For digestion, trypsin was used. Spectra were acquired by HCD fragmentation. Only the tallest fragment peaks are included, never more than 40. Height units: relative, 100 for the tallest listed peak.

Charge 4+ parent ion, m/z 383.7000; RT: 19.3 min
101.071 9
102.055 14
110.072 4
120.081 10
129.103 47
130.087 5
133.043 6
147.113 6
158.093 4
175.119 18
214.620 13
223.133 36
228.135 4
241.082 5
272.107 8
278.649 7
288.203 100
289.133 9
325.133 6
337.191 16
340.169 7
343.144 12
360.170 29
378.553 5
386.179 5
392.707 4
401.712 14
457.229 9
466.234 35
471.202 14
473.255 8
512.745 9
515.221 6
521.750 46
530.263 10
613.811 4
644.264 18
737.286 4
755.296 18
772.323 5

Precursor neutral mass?
1530.771 Da; that is (m/z − 1.00728) times 4.

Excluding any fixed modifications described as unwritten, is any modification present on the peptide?
Yes, the peptide is modified: carbamidomethylation on C1.

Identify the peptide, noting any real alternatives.
C[+57.0215]KALQEENRDLR - good

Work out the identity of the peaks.
| m/z | ion |
|---|---|
| 101.071 | imm(Q) |
| 102.055 | imm(E) |
| 133.043 | a(1) |
| 158.093 | y(1)-NH3 |
| 175.119 | y(1) |
| 272.107 | b(2)-NH3 |
| 288.203 | y(2) |
| 289.133 | b(2) |
| 337.191 | y(5)(2+) |
| 343.144 | b(3)-NH3 |
| 360.170 | b(3) |
| 386.179 | NRD internal |
| 392.707 | y(6)-H2O(2+) |
| 401.712 | y(6)(2+) |
| 457.229 | y(7)-H2O(2+) |
| 466.234 | y(7)(2+) |
| 473.255 | b(4) |
| 515.221 | ENRD internal |
| 521.750 | y(8)-NH3(2+) |
| 530.263 | y(8)(2+) |
| 613.811 | y(10)-NH3(2+) |

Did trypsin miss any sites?
2 left uncut: after K2 and R9.

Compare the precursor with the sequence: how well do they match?
Against the calculated m/z of 383.6966, the error is +8.9 ppm.

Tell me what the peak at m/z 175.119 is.
m/z 175.119 corresponds to y(1), i.e. the last residue (R), charge 1+.

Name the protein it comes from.
Coiled-coil domain-containing protein 6 (CCDC6, Q16204), residues 84 to 95.